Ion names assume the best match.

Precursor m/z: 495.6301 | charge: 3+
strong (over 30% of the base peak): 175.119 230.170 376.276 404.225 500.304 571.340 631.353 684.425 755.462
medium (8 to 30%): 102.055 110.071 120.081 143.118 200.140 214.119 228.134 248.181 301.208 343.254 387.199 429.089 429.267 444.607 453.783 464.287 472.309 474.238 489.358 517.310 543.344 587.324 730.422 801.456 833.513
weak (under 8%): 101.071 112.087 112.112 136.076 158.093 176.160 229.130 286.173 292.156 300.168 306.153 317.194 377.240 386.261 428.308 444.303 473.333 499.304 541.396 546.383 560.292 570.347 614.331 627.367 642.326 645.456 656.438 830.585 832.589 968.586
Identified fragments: 175.119 -> y1 +R; 317.194 -> y3 +AA; 404.225 -> y4 +S; 517.310 -> y5 +I; 631.353 -> y6 +N; 730.422 -> y7 +V; 801.456 -> y8 +A; 301.208 -> b1 +[+229.1629]-A; 429.267 -> b2 +Q; 500.304 -> b3 +A; 571.340 -> b4 +A; 684.425 -> b5 +L; 755.462 -> b6 +A; 158.093 -> y1-NH3; 229.130 -> y2-NH3; 300.168 -> y3-NH3; 387.199 -> y4-NH3; 499.304 -> y5-H2O; 614.331 -> y6-NH3; 472.309 -> a3; 543.344 -> a4; 200.140 -> NI-CO internal; 214.119 -> VN internal; 228.134 -> NI internal; 101.071 -> immonium Q; 112.087 -> immonium R-NH3; 230.170 -> whole tag
ID: [+229.1629]-AQAALAVNISAAR - 0.99
Molecular formula: C61[13C]4H114N19[15N]O19
Calculated mass: 1483.8674 Da
Mass error: +0.7 ppm
Share of listed intensity explained: 64%
Source protein: T-complex protein 1 subunit zeta (Cct6a, F7ELS2)
Location: 16-28
Neutral mass: 1483.868 Da

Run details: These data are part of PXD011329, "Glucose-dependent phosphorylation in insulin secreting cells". Species: Rattus norvegicus. Conditions of this sample: strain: INS-1E; material: cell lysate; medium: Krebs-Ringer bicarbonate HEPES buffer; multiplexed conditions: high glucose 16.7 mM and low glucose 2.5 mM at 5, 30 and 60 min. The enzyme used for digestion was trypsin. The instrument in this experiment was LTQ Orbitrap Elite.